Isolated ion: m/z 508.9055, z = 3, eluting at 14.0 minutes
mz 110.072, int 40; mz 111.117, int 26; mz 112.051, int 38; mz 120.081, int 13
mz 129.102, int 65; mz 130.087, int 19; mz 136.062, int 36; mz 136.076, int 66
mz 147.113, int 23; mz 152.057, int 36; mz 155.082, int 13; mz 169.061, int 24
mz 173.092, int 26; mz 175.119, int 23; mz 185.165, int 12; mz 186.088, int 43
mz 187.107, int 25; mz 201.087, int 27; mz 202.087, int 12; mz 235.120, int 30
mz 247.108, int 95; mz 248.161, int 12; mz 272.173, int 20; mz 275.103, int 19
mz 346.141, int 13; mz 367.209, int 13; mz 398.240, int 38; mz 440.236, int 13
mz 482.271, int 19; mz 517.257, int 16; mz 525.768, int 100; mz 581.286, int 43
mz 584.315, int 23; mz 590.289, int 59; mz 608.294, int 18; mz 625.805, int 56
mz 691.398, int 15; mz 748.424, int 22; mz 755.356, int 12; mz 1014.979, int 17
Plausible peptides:
  [Gln->pyro-Glu]-QYAEGNMGHRPGPK, 0.99
Modified residues: cyclisation to pyroglutamate on the N-terminus
Theoretical neutral mass: 1523.6939 Da
Matched intensity: 63%
Bond coverage: 8 of 13
Species: Caulobacter vibrioides
Neutral mass: 1523.695 Da
Marked peaks:
147.113 → y_1 +K
398.240 → y_4 +PGP
691.398 → y_6 +HR
748.424 → y_7 +G
440.236 → y_8++ +M
525.768 → y_10++ +GN
590.289 → y_11++ +E
625.805 → y_12++ +A
275.103 → b_2 +[Gln->pyro-Glu]-QY
346.141 → b_3 +A
129.102 → y_1-H2O
130.087 → y_1-NH3
517.257 → y_10-NH3++
581.286 → y_11-H2O++
247.108 → a_2
155.082 → internal-PG
173.092 → internal-AE-CO
201.087 → internal-AE
110.072 → imm. H
136.076 → imm. Y

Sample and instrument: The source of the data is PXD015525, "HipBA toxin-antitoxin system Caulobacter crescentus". organism=Caulobacter vibrioides NA1000. Recorded for this sample: strain: NA1000; material: cells; genotype: wild type; time: exponential phase; medium: PYE; extract: SCX fraction, IMAC phosphopeptide enrichment. Proteolytic enzyme: trypsin. The fragmentation method was HCD, and the measurements were made on Q Exactive.